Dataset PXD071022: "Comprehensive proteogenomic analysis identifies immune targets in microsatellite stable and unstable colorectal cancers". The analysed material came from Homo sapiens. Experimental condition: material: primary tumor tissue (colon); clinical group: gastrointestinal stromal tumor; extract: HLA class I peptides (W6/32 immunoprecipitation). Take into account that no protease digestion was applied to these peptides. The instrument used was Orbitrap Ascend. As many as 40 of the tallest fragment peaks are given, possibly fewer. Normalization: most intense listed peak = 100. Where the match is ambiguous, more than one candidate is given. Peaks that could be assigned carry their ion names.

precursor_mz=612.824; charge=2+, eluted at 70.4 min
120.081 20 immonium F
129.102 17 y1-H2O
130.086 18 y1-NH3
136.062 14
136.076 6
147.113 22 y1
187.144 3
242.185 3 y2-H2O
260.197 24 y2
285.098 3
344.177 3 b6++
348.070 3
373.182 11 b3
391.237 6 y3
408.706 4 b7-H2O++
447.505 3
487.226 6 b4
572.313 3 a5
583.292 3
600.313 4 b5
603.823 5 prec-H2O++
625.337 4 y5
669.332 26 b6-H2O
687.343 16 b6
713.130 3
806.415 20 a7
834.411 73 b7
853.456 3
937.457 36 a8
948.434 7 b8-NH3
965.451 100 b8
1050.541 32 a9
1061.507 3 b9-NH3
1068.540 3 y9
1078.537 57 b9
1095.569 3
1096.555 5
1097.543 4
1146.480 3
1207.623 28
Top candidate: RTDNISFMLK - almost certain
Chemical formula: C53H89N15O16S; Bonds covered: 8 of 9; Protein: Tyrosine-protein kinase JAK1 (JAK1, P23458); Taxon: Homo sapiens; Measured neutral mass: 1223.633 Da; Residues whose order the peaks leave open: T2-D3